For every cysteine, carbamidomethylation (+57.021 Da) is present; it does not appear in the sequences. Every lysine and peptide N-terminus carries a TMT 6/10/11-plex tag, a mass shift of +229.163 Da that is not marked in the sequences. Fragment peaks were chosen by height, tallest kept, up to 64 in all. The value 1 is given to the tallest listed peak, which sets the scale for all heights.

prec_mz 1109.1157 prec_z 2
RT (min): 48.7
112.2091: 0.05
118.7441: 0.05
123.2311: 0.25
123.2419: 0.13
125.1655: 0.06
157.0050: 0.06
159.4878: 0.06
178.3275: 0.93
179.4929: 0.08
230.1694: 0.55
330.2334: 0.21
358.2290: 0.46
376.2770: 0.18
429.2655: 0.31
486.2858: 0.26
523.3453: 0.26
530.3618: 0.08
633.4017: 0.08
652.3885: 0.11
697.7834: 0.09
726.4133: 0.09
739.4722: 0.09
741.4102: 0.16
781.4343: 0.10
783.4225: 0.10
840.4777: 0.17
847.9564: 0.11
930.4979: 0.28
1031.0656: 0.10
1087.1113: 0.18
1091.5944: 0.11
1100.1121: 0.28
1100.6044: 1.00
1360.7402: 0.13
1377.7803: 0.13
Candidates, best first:
1. QAGPASVPLRTEEEFK 99%
Modifications: only the fixed ones
Precursor mass error: -1.7 ppm
Explained intensity: 64%
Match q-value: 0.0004
Protein match: Protein disulfide-isomerase A3 (PDIA3, P30101)
Position in protein: 131-146
Organism: Homo sapiens
Order not shown by the fragments: P4-S6, P8-E12
Explained peaks:
112.2091: 0.05 "unknown"
118.7441: 0.05 "unknown"
123.2311: 0.25 "unknown"
123.2419: 0.13 "unknown"
125.1655: 0.06 "unknown"
157.0050: 0.06 "unknown"
159.4878: 0.06 "unknown"
178.3275: 0.93 "unknown"
179.4929: 0.08 "unknown"
230.1694: 0.55 "intact tag"
330.2334: 0.21 "a1"
358.2290: 0.46 "b1"
376.2770: 0.18 "y1"
429.2655: 0.31 "b2"
486.2858: 0.26 "b3"
523.3453: 0.26 "y2"
530.3618: 0.08 "unknown"
633.4017: 0.08 "unknown"
652.3885: 0.11 "y3"
697.7834: 0.09 "unknown"
726.4133: 0.09 "unknown"
739.4722: 0.09 "unknown"
741.4102: 0.16 "b6"
781.4343: 0.10 "y4"
783.4225: 0.10 "b13++"
840.4777: 0.17 "b7"
847.9564: 0.11 "b14++"
930.4979: 0.28 "y15++"
1031.0656: 0.10 "unknown"
1087.1113: 0.18 "unknown"
1091.5944: 0.11 "unknown"
1100.1121: 0.28 "prec-H2O++"
1100.6044: 1.00 "prec-NH3++"
1360.7402: 0.13 "y9-NH3"
1377.7803: 0.13 "unknown"

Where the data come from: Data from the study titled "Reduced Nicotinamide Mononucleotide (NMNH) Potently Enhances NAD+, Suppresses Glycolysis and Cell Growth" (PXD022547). The sample is from Homo sapiens. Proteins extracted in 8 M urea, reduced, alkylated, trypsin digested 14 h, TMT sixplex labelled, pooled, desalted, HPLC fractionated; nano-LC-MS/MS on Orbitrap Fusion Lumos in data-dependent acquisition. Conditions of this sample: material: cultured cells. The peptides come from proteins digested with trypsin. Spectra were acquired by HCD fragmentation; the instrument was Orbitrap Fusion Lumos.